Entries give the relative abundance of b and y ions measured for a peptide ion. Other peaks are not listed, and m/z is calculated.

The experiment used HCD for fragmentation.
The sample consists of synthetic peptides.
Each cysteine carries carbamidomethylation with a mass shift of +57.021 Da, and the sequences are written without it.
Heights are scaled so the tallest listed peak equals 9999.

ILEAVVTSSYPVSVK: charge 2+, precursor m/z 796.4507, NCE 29
```
147.113 <461> = y1
227.175 <3606> = b2
246.181 <330> = y2
333.213 <1267> = y3
356.218 <2445> = b3
427.255 <3327> = b4
526.324 <2617> = b5
529.334 <4758> = y5
625.392 <665> = b6
692.398 <1495> = y6
726.440 <121> = b7
779.430 <1941> = y7
866.462 <3733> = y8
967.509 <8969> = y9
1066.578 <9999> = y10
1165.646 <2895> = y11
1236.683 <1983> = y12
1365.726 <1869> = y13
1478.810 <146> = y14
```

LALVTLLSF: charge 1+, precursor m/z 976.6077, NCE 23
```
298.213 <699> = b3
397.281 <895> = b4
498.329 <3120> = b5
580.334 <1817> = y5
611.413 <9999> = b6
724.497 <8920> = b7
811.529 <3999> = b8
```

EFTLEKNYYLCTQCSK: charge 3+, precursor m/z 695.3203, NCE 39
```
147.113 <3657> = y1
234.145 <2846> = y2
277.118 <1684> = b2
378.166 <1078> = b3
394.175 <9999> = y3
491.250 <403> = b4
522.234 <2695> = y4
623.282 <6337> = y5
783.312 <7538> = y6
862.430 <1404> = b7
896.396 <4043> = y7
1025.494 <691> = b8
1059.460 <1384> = y8
1222.523 <644> = y9
1336.566 <498> = y10
```

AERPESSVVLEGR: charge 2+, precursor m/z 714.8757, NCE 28
```
175.119 <2298> = y1
201.087 <1191> = b2
232.140 <7587> = y2
357.188 <5385> = b3
361.183 <281> = y3
474.267 <425> = y4
536.785 <1201> = y10++
573.336 <497> = y5
583.283 <1666> = b5
614.836 <5786> = y11++
757.348 <415> = b7
759.436 <320> = y7
846.468 <2334> = y8
856.416 <1451> = b8
955.484 <2058> = b9
975.511 <351> = y9
1068.568 <1609> = b10
1072.563 <9999> = y10
1197.611 <6450> = b11
1254.632 <1273> = b12
```

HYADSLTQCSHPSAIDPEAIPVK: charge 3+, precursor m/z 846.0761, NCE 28
```
147.113 <1727> = y1
246.181 <320> = y2
301.130 <5624> = b2
343.234 <9999> = y3
372.167 <638> = b3
456.318 <440> = y4
487.194 <1210> = b4
527.355 <458> = y5
618.845 <718> = y12++
650.772 <1417> = b11++
742.815 <278> = b13++
753.451 <3408> = y7
778.333 <284> = b14++
788.357 <670> = b7
834.875 <712> = b15++
868.477 <449> = y8
892.389 <4682> = b16++
925.459 <593> = y17++
982.001 <363> = y18++
1005.437 <1586> = b18++
1025.517 <792> = y19++
1040.955 <2715> = b19++
1083.031 <829> = y20++
1097.497 <1733> = b20++
1118.549 <3513> = y21++
1163.479 <770> = b10
1200.081 <1154> = y22++
1236.683 <2297> = y12
1300.537 <830> = b11
1783.770 <296> = b16
```

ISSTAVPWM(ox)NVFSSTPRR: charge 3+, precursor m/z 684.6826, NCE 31
```
175.119 <1046> = y1
201.123 <1988> = b2
428.273 <83> = y3
460.240 <589> = b5
532.286 <91> = y9++
559.309 <142> = b6
605.803 <326> = y10++
698.843 <434> = y11++
703.385 <102> = y6
747.370 <9999> = y12++
796.904 <2081> = y13++
832.422 <1389> = y14++
850.453 <292> = y7
882.946 <991> = y15++
926.462 <2942> = y16++
939.464 <471> = b17++
969.978 <2479> = y17++
```

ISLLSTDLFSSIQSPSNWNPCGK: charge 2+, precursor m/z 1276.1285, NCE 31
```
201.123 <630> = b2
204.134 <453> = y2
314.207 <2348> = b3
364.165 <1223> = y3
427.292 <453> = b4
461.218 <9999> = y4
575.261 <3325> = y5
730.398 <2099> = b7
761.340 <1404> = y6
1059.468 <6708> = y9
1146.500 <4338> = y10
1274.558 <1963> = y11
1387.642 <1693> = y12
1474.674 <828> = y13
1561.706 <2785> = y14
1708.775 <677> = y15
```

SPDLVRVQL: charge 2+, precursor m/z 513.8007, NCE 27
```
132.102 <647> = y1
185.092 <2976> = b2
260.160 <652> = y2
300.119 <4721> = b3
334.690 <300> = b6++
359.229 <299> = y3
384.224 <315> = b7++
413.203 <1927> = b4
421.758 <56> = y7++
448.253 <2308> = b8++
470.285 <9604> = y8++
512.271 <649> = b5
515.330 <3554> = y4
614.398 <7406> = y5
668.373 <1133> = b6
727.482 <4357> = y6
767.441 <1517> = b7
842.509 <9999> = y7
895.500 <942> = b8
939.562 <609> = y8
```

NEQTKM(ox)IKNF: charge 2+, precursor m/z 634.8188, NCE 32
```
166.086 <2878> = y1
244.093 <8075> = b2
280.129 <9999> = y2
372.151 <5488> = b3
374.668 <511> = b6++
408.224 <7167> = y3
473.199 <3989> = b4
495.258 <3315> = b8++
513.276 <1907> = y8++
521.308 <1297> = y4
552.279 <7294> = b9++
577.797 <1971> = y9++
601.294 <2566> = b5
668.344 <2619> = y5
748.329 <4502> = b6
796.439 <2644> = y6
861.413 <7831> = b7
897.486 <4863> = y7
989.508 <2359> = b8
1025.545 <2459> = y8
```